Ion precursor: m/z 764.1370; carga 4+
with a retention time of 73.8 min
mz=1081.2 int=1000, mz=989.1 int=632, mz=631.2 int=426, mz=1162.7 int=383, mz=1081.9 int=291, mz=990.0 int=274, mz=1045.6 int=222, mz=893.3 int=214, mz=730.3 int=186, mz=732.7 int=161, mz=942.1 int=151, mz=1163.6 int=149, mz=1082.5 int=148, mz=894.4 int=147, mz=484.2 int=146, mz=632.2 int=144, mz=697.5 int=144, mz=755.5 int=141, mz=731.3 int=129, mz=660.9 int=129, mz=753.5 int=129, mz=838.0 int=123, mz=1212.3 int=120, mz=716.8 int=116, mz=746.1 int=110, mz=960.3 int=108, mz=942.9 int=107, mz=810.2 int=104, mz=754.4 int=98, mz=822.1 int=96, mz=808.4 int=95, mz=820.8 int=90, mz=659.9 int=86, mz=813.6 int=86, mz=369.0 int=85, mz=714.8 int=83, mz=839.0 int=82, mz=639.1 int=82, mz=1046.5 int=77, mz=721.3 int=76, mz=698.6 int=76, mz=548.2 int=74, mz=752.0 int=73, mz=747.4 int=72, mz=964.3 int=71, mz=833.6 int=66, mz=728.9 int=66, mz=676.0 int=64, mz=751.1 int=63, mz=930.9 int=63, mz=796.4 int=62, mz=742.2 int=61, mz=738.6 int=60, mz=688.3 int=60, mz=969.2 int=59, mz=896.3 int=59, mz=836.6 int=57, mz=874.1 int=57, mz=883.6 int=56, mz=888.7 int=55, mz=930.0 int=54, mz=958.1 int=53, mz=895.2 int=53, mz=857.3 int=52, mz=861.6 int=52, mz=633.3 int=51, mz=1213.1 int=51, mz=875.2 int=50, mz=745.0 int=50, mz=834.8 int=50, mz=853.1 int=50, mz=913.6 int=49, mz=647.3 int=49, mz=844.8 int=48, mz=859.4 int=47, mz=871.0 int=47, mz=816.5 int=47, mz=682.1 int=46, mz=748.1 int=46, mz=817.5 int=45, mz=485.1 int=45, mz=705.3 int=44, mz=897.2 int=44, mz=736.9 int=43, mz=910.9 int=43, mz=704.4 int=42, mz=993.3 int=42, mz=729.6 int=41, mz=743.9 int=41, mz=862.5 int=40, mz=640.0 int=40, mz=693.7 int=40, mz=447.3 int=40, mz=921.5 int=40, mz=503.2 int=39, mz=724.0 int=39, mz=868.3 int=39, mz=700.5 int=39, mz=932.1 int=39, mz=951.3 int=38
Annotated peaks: 484.2 y4, 631.2 y5, 730.3 y6, 893.3 y7, 964.3 y8, 796.4 b7, 810.2 b14++, 989.1 b18++, 659.9 b18+++, 1045.6 b19++, 697.5 b19+++, 1081.2 b20++, 1212.3 b22++, 753.5 b13++ or y20+++, 1162.7 b21++ or b10, 485.1 y4 isotope, 632.2 y5 isotope, 894.4 y7 isotope
Potential peptides:
* VGWARPELRPDVELGADDLAYVFN[Deamidated]GHR - 95%
Modified residues: deamidation on N24
Molecular formula: C137H205N39O41
Monoisotopic mass: 3052.5155 Da
Explained intensity: 42%
Backbone bonds with an ion: 8 of 26
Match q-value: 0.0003
Precursor neutral mass: 3052.519 Da

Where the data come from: Proteins were proteolysed with trypsin. Fragment ions were generated by CID. Fragments were measured at unit resolution, so match them within 0.5 m/z.